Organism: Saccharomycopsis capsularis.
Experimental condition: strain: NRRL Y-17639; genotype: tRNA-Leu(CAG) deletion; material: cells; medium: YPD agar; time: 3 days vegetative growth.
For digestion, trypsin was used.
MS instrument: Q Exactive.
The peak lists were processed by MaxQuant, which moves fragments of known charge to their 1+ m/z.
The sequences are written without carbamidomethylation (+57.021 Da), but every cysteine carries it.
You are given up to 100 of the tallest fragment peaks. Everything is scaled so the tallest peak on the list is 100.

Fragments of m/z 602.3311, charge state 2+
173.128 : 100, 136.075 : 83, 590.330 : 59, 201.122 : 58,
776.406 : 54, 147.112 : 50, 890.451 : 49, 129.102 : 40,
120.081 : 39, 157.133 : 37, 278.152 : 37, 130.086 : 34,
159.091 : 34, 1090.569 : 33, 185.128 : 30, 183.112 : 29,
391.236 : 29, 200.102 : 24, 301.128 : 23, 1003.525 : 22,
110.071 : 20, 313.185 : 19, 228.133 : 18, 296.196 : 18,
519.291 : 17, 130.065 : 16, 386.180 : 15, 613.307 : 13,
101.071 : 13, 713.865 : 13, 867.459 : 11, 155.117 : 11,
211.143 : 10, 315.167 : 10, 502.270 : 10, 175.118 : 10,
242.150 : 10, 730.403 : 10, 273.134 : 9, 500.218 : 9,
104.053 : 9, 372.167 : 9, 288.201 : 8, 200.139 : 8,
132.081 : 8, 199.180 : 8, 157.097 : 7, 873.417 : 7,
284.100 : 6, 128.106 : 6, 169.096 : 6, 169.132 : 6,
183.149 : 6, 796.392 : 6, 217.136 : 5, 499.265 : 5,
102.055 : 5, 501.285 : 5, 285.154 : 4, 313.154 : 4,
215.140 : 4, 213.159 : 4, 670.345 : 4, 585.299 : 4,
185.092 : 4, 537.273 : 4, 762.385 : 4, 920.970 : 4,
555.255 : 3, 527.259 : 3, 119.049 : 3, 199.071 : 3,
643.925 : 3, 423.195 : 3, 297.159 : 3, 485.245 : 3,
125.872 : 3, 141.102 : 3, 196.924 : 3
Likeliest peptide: ISLNWAQIMK - 99%
Modified residues: none | Calculated monoisotopic mass: 1202.6482 Da | Mass error: -0.4 ppm | Explained intensity: 66% | Order not shown by the fragments: none
What each peak is:
- imm. Q, 101.071
- imm. M, 104.053
- y(1)-H2O+, 129.102
- y(1)-NH3+, 130.086
- y(1)+, 147.112
- imm. W, 159.091
- a(2)+, 173.128
- b(2)-H2O+, 183.112
- AQ internal, 200.102
- LN-CO internal, 200.139
- b(2)+, 201.122
- LN internal, 228.133
- QI internal, 242.150
- NW-CO internal, 273.134
- y(2)+, 278.152
- b(3)-H2O+, 296.196
- NW internal, 301.128
- AQI internal, 313.185
- SLN internal, 315.167
- NWA internal, 372.167
- WAQ internal, 386.180
- y(3)+, 391.236
- LNWA internal, 485.245
- WAQI internal, 499.265
- y(4)-H2O+, 501.285
- y(8)++, 502.270
- y(4)+, 519.291
- y(9)-NH3++, 537.273
- y(5)+, 590.330
- y(6)+, 776.406
- b(7)-NH3+, 796.392
- y(7)-NH3+, 873.417
- y(7)+, 890.451
- y(8)+, 1003.525
- y(9)+, 1090.569